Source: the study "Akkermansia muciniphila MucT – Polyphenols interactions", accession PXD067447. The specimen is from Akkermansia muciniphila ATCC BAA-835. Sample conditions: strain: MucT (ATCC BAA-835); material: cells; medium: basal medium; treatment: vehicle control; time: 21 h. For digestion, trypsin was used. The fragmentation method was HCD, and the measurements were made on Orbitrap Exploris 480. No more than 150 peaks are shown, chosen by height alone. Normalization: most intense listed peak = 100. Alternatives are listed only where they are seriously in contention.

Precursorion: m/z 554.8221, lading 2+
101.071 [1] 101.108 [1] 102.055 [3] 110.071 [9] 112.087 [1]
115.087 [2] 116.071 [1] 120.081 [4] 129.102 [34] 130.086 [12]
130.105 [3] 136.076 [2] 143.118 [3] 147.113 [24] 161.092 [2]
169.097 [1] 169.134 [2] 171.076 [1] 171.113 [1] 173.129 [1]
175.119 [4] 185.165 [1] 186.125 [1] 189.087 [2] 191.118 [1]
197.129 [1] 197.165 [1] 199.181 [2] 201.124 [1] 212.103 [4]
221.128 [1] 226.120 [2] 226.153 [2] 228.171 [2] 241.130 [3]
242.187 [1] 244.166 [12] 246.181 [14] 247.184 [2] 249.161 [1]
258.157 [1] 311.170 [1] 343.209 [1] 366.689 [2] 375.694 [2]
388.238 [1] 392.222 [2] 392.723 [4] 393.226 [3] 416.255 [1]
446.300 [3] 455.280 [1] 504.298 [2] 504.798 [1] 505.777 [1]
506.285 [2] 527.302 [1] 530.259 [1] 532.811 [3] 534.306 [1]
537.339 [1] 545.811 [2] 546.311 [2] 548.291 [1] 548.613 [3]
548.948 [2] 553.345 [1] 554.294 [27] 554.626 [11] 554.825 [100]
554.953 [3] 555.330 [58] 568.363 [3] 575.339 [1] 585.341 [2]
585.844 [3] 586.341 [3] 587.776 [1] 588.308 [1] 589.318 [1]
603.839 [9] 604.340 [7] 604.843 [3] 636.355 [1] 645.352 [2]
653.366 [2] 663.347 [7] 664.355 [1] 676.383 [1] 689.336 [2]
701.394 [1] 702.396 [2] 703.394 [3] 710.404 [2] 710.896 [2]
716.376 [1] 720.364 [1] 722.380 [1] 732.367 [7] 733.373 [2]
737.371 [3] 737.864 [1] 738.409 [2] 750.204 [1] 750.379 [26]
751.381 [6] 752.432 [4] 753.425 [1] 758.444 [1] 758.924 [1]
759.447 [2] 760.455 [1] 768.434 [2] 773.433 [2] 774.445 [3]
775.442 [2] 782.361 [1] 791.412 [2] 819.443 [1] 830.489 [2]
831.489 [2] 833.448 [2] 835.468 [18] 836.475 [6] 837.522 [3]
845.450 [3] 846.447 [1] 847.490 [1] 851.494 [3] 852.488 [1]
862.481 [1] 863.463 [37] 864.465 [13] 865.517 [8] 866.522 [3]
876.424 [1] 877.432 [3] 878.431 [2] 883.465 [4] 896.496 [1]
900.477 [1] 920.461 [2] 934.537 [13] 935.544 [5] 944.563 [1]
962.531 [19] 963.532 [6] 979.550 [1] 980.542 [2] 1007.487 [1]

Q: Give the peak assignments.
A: 147.11 -> y(1) +K, 246.18 -> y(2) +V, 446.30 -> y(4) +SI, 575.34 -> y(5) +E, 738.41 -> y(6) +Y, 851.49 -> y(7) +I, 504.30 -> y(8)^2 +R, 258.16 -> b(2) +TR, 534.31 -> b(4) +IY, 663.35 -> b(5) +E, 750.38 -> b(6) +S, 375.69 -> b(6)^2, 863.46 -> b(7) +I, 962.53 -> b(8) +V, 129.10 -> y(1)-H2O, 130.09 -> y(1)-NH3, 228.17 -> y(2)-H2O, 241.13 -> b(2)-NH3, 732.37 -> b(6)-H2O, 366.69 -> b(6)-H2O^2, 845.45 -> b(7)-H2O, 722.38 -> a(6), 835.47 -> a(7), 934.54 -> a(8), 546.31 -> p-NH3^2, 554.83 -> p^2, 173.13 -> internal-SI-CO, 201.12 -> internal-SI, 101.11 -> K immonium, 102.06 -> E immonium, 112.09 -> R-NH3 immonium, 136.08 -> Y immonium, 130.11 -> y(1)-H2O+i, 247.18 -> y(2)+i, 504.80 -> y(8)^2+i, 555.33 -> p^2+i, 664.36 -> b(5)+i, 733.37 -> b(6)-H2O+i, 751.38 -> b(6)+i, 836.48 -> a(7)+i, 846.45 -> b(7)-H2O+i, 864.47 -> b(7)+i, 935.54 -> a(8)+i, 963.53 -> b(8)+i

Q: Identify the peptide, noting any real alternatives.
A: TRIYESIVK, 99%

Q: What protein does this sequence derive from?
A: DNA-directed RNA polymerase subunit beta (rpoB, B2UQY2), residues 1231 to 1239.

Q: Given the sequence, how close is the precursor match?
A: The mass error is +0.8 ppm, as the calculated m/z is 554.8217.